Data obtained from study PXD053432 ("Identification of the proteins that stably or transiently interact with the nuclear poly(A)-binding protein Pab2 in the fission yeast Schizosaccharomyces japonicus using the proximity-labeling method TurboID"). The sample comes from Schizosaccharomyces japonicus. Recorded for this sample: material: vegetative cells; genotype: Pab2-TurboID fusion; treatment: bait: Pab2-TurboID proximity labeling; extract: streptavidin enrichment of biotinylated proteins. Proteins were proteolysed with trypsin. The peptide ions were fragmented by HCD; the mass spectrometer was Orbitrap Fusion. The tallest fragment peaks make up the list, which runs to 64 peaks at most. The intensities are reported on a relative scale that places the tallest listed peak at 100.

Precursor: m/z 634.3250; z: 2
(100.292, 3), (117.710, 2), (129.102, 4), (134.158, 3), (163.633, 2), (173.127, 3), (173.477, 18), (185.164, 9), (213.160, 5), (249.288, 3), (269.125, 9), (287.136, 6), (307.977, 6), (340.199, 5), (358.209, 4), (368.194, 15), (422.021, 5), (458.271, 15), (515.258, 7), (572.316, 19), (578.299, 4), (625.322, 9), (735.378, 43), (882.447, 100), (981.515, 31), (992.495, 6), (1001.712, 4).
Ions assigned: 458.271 y4 | 572.316 y5 +N | 735.378 y6 +Y | 368.194 y6 2+ | 882.447 y7 +F | 981.515 y8 +V | 287.136 b4 | 269.125 b4-H2O | 515.258 b6-H2O | 625.322 prec-H2O 2+
Top candidate: GAGTVFYNPVSR
Estimated confidence: 90%
Lower-ranked matches: -
Formula: C57H86N16O17
Precursor error: -0.2 ppm
Cleavages seen: 5 of 11
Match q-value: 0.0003
Organism: Schizosaccharomyces japonicus
Order not shown by the fragments: G1-T4, P9-R12